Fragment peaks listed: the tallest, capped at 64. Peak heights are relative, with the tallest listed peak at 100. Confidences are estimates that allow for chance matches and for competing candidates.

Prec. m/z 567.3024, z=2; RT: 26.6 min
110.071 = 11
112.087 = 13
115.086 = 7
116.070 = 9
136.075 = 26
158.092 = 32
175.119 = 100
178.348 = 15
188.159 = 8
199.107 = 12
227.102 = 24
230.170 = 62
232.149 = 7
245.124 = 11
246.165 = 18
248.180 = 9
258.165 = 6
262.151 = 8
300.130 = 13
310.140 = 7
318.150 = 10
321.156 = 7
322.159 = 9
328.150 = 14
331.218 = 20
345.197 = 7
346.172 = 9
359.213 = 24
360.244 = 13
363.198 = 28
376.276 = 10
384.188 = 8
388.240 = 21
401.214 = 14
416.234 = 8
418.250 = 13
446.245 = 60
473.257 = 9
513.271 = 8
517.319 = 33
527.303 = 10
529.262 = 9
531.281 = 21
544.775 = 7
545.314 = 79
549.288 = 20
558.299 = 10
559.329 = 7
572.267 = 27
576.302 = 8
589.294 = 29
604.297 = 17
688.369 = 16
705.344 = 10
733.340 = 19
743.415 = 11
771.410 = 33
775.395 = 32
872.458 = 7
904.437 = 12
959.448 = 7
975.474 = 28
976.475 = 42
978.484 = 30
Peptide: (tmt)-ESVPETSR - 0.95
Mods: a TMT 6/10/11-plex tag on the N-terminus | Molecular formula: C44[13C]4H81N12[15N]O18 | Theoretical neutral mass: 1132.5927 Da | Error: -2.2 ppm | Intensity explained: 60% | Cleavages seen: 6 of 7 | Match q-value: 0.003 | Order taken from the database: P4-E5
Annotated peaks: {"175.12": "y1+", "545.31": "b3+", "230.17": "intact tag", "446.25": "b2+", "771.41": "b5+", "517.32": "a3+", "775.40": "y7+", "158.09": "y1-NH3+", "589.29": "y5+", "363.20": "y3+", "572.27": "y5-NH3+", "227.10": "int PE", "359.21": "b1+", "331.22": "a1+", "688.37": "y6+", "328.15": "int PET", "418.25": "a2+", "112.09": "immonium R-NH3", "199.11": "int PE-CO", "245.12": "y2-NH3+", "743.42": "a5+", "558.30": "precursor-H2O++", "527.30": "b3-H2O+", "346.17": "y3-NH3+", "262.15": "y2+", "872.46": "b6+", "310.14": "int PET-H2O"}

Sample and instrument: The study covers Homo sapiens and Mus musculus. Recorded for this sample: material: patient-derived xenograft tumor; clinical group: ER-positive breast cancer; fraction: 04. Proteolysis: trypsin. Spectra were recorded on LTQ Orbitrap using HCD fragmentation.